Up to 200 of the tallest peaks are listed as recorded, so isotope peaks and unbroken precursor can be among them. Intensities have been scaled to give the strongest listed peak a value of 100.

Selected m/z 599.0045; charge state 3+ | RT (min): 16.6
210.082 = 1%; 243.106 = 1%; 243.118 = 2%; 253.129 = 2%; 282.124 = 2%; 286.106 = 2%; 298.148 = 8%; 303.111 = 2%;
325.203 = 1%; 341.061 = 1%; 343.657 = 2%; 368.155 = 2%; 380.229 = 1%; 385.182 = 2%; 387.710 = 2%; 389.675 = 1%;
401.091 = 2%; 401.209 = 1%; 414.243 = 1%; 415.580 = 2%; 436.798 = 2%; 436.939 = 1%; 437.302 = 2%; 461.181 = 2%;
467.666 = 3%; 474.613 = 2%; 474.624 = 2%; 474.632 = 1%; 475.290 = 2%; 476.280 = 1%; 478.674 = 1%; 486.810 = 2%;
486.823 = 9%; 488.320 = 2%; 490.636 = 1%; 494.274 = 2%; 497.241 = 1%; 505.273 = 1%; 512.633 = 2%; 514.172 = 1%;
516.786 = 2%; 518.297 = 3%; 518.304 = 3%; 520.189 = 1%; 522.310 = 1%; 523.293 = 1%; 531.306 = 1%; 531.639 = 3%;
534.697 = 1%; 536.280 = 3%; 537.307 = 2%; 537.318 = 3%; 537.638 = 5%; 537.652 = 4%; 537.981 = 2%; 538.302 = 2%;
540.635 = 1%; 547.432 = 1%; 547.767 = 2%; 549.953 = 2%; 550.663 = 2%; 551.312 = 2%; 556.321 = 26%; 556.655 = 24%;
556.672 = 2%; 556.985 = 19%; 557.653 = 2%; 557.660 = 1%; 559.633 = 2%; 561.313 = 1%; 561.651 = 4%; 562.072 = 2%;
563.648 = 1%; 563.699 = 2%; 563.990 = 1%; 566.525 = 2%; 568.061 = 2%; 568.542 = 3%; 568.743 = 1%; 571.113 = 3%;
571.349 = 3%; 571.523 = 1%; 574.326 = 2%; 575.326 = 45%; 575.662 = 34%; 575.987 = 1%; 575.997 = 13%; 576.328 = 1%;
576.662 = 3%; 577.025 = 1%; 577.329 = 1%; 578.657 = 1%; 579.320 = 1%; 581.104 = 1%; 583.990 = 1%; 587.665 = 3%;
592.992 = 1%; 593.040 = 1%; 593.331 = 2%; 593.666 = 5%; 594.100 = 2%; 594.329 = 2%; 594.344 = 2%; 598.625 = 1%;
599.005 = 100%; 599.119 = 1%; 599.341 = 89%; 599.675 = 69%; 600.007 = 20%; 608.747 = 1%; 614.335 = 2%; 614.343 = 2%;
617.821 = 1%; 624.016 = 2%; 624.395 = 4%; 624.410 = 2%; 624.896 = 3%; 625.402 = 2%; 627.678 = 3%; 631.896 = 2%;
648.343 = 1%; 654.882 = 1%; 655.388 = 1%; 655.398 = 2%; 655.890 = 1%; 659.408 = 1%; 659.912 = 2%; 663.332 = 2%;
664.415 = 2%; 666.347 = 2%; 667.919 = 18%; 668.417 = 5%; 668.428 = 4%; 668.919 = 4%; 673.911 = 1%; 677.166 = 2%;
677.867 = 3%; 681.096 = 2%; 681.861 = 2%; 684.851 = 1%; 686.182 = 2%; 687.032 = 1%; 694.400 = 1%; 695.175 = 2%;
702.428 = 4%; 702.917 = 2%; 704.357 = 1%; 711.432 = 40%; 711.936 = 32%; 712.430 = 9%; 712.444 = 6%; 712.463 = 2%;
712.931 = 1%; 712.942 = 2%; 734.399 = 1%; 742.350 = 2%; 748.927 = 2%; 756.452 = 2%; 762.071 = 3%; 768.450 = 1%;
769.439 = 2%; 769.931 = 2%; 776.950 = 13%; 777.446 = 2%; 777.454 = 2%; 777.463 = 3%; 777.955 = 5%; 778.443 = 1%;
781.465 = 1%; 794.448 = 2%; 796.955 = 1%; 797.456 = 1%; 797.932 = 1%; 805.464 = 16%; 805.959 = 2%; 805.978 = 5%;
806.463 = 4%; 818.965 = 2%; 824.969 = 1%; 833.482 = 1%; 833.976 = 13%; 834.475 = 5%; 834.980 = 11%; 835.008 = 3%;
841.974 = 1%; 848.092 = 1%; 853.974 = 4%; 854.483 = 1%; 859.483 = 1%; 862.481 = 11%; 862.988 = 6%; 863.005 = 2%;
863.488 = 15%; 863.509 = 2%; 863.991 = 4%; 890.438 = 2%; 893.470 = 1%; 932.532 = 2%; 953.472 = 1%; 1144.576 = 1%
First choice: AGGGMSSFKTRVKSRIL
Conf.: confident
Could also be: none found
Modifications: none | Elemental formula: C77H135N25O22S | Error: -1.0 ppm | Bond coverage: 9 of 16 | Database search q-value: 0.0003 | Source protein: Seminal vesicle secretory protein 5 (Svs5, P30933)
Fragment annotation: 243.106 = b4, 303.111 = int GGGM, 461.181 = b6, 486.823 = y8(2+), 488.320 = y4, 556.321 = y15(3+), 556.655 = y15(3+) isotope, 556.985 = y15(3+) 2nd isotope, 575.326 = y16(3+), 575.662 = y16(3+) isotope, 575.997 = y16(3+) 2nd isotope, 576.328 = y16(3+) 3rd isotope, 592.992 = precursor-H2O(3+), 593.331 = precursor-NH3(3+), 599.005 = precursor(3+), 599.341 = precursor(3+) isotope, 599.675 = precursor(3+) 2nd isotope, 600.007 = precursor(3+) 3rd isotope, 624.395 = y10(2+), 624.896 = y10(2+) isotope, 625.402 = y10(2+) 2nd isotope, 659.408 = y11-NH3(2+), 659.912 = y11-NH3(2+) isotope, 667.919 = y11(2+), 668.417 = y11(2+) isotope, 668.919 = y11(2+) 2nd isotope, 702.428 = y12-H2O(2+), 702.917 = y12-NH3(2+), 711.432 = y12(2+), 711.936 = y12(2+) isotope, 712.444 = y12(2+) 2nd isotope, 712.942 = y12(2+) 3rd isotope, 768.450 = y13-NH3(2+), 776.950 = y13(2+), 777.446 = y13(2+) isotope, 777.454 = y13(2+) isotope, 796.955 = y14-NH3(2+), 797.456 = y14-NH3(2+) isotope, 805.464 = y14(2+), 805.959 = y14(2+) isotope, 806.463 = y14(2+) 2nd isotope, 824.969 = y15-H2O(2+), 833.976 = y15(2+), 834.475 = y15(2+) isotope, 853.974 = y16-NH3(2+), 854.483 = y16-NH3(2+) isotope, 862.481 = y16(2+), 862.988 = y16(2+) isotope

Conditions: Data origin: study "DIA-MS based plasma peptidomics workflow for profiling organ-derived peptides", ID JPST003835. Sample from Mus musculus. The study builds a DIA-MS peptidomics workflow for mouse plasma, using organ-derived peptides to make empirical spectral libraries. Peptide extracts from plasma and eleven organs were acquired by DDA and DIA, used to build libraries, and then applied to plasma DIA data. The sample: material: muscle; extract: endogenous peptide extract. The spectra come from peptides that were not subjected to protease digestion. The peptides were measured on timsTOF HT.